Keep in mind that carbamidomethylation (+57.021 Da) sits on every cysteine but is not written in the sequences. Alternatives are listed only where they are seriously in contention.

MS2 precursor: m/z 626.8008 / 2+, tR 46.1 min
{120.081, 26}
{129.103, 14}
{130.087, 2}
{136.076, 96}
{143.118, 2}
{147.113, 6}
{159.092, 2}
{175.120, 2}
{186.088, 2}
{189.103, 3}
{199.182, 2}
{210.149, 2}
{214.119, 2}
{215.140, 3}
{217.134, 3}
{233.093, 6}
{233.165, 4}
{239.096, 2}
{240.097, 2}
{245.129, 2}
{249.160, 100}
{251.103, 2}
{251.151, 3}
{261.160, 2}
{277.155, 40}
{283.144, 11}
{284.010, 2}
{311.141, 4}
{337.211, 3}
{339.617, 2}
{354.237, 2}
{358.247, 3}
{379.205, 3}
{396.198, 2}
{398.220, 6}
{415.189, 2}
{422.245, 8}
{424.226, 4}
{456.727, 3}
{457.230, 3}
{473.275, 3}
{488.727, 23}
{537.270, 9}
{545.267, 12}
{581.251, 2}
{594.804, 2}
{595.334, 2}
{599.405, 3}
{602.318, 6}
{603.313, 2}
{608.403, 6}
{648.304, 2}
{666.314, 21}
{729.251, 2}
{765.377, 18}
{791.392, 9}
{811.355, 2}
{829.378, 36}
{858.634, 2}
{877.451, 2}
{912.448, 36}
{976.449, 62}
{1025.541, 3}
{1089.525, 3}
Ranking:
1. YLFYEDM[Oxidation]KK (0.99)
Calculated mass: 1251.5846 Da | Intensity explained: 86% | Backbone bonds with an ion: 7 of 8 | Protein: Sulfotransferase 1C4 (SULT1C4, O75897) | Residues: 197-205 | Observed mass: 1251.587 Da | Order not shown by the fragments: M7-K8
Ions assigned:
mz,ion
147.113,y1 +K
422.245,y3 +M[Oxidation]K
537.270,y4 +D
666.314,y5 +E
829.378,y6 +Y
415.189,y6(2+)
976.449,y7 +F
488.727,y7(2+)
1089.525,y8 +L
545.267,y8(2+)
277.155,b2 +YL
424.226,b3 +F
129.103,y1-H2O
130.087,y1-NH3
358.247,y3-CH4SO
473.275,y4-CH4SO
602.318,y5-CH4SO
648.304,y5-H2O
765.377,y6-CH4SO
811.355,y6-H2O
912.448,y7-CH4SO
456.727,y7-CH4SO(2+)
249.160,a2
594.804,prec-CH4SO(2+)
233.165,int(LF-CO)
261.160,int(LF)
283.144,int(FY-CO)
311.141,int(FY)
120.081,imm(F)
136.076,imm(Y)
457.230,y7-CH4SO(2+) 13C

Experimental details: Source organism: Homo sapiens. For these spectra the fragmentation method was HCD.